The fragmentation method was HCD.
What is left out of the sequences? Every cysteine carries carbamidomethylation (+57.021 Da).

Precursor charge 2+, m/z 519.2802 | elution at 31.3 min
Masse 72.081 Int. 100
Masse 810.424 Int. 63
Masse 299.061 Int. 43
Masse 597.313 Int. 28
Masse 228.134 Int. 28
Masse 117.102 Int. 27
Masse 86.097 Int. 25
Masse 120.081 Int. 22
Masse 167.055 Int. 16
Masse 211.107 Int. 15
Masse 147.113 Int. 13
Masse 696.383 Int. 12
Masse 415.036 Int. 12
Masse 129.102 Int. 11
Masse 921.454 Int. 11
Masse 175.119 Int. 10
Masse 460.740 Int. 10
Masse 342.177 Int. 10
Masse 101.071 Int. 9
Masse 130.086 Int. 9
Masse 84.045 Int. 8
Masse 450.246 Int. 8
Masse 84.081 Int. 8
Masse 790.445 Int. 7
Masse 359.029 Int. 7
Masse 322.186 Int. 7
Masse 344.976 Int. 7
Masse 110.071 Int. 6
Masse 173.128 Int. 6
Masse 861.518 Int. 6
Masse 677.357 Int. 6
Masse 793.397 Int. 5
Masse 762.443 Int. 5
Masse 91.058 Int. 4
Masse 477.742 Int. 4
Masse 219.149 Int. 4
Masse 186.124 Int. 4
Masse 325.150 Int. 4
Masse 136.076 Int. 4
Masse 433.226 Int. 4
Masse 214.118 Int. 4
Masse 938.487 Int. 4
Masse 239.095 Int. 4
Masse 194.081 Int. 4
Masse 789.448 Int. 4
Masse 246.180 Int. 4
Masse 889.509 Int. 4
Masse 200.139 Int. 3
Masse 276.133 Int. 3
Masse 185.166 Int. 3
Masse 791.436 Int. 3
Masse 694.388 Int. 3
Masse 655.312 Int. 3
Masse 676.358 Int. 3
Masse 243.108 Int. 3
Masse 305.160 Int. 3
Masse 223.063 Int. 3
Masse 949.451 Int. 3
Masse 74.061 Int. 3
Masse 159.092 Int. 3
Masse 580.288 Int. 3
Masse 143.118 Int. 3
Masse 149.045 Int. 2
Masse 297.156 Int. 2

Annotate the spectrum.
* 175.119 = y1 +R
* 322.186 = y2 +F
* 450.246 = y3 +Q
* 597.313 = y4 +F
* 696.383 = y5 +V
* 810.424 = y6 +N
* 938.487 = y7 +Q
* 228.134 = b2 +VQ
* 342.177 = b3 +N
* 305.160 = y2-17
* 580.288 = y4-17
* 793.397 = y6-17
* 921.454 = y7-17
* 211.107 = b2-17
* 325.150 = b3-17
* 200.139 = a2
* 186.124 = internal-NV-28
* 214.118 = internal-NV
* 243.108 = internal-QN
* 276.133 = internal-FQ
* 72.081 = V immonium
* 84.045 = Q-17 immonium
* 101.071 = Q immonium
* 120.081 = F immonium

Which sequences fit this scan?
- VQNVFQFR: 99%

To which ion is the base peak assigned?
The peak at m/z 72.081 is the ion V immonium, which here means the immonium ion of valine.